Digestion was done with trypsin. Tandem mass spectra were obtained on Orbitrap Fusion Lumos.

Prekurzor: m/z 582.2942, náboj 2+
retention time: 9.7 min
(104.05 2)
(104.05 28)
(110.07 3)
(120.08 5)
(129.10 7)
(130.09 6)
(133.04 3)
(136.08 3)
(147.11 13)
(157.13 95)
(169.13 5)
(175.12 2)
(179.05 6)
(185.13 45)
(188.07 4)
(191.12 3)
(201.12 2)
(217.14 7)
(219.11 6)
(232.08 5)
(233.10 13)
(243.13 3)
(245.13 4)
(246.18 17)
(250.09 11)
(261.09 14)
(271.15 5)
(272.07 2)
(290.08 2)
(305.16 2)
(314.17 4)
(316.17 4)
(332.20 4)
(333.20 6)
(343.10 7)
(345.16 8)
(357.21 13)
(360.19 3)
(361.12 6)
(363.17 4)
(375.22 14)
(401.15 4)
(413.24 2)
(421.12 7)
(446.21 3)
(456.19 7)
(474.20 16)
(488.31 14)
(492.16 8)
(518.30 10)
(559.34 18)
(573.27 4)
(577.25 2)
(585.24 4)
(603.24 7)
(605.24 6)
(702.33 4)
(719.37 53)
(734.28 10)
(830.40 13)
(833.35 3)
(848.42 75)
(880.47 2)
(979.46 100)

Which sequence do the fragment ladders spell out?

The precursor appears at m/z 582.2942 with charge 2+; its neutral mass is 1162.574 Da.

y ladder, read from the C-terminal end, beginning with water plus a proton (19.018):
y1 147.11: +128.09 = K
y2 246.18: +99.07 = V
y3 375.22: +129.04 = E
y4 488.31: +113.09 = L/I
y5 559.34: +71.03 = A
y6 719.37: +160.03 = C(+57.02)
y7 848.42: +129.05 = E
y8 979.46: +131.04 = M
MH+ minus the last y ion: 184.12 = a gap, perhaps A + L/I

b-ion series, N-terminus onward, starting at 1.007 (a proton):
b2 185.13: +184.12 = a gap, perhaps A + L/I
b3 316.17: +131.04 = M
b5 605.24: +289.07 = a gap, perhaps C(+57.02) + E

So far the sequence reads [184.12 Da]MEC(cam)ALEVK, with masses in place of the unread parts. I and L are not distinguished.

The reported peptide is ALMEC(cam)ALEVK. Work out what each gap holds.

184.12 Da is AL, whose residues add up to 184.121.
Whole peptide: calculated 1162.573 Da, measured 1162.574.

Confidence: 0.99
What each peak is: y(8) (979.46), a(2) (157.13), y(7) (848.42), y(6) (719.37), b(2) (185.13), Imm-M (104.05), y(5) (559.34), y(2) (246.18), internal EC(cam)AL (474.20), y(3) (375.22), internal ME (261.09), y(4) (488.31), y(1) (147.11), y(3)-H2O (357.21), internal ME-CO (233.10), y(7)-H2O (830.40), internal C(cam)AL (345.16), internal MEC(cam)A (492.16), y(1)-H2O (129.10), internal LM-CO (217.14), internal EC(cam)A-H2O (343.10), internal MEC(cam) (421.12), internal EC(cam)A (361.12), y(1)-NH3 (130.09), b(5) (605.24), internal C(cam)A (232.08), internal ALE (314.17), b(3) (316.17), internal LM (245.13), y(6)(2+) (360.19), internal LE (243.13), Imm-C(cam) (133.04), internal ALEV (413.24), internal EC(cam) (290.08), a(5) (577.25), internal EC(cam)-H2O (272.07)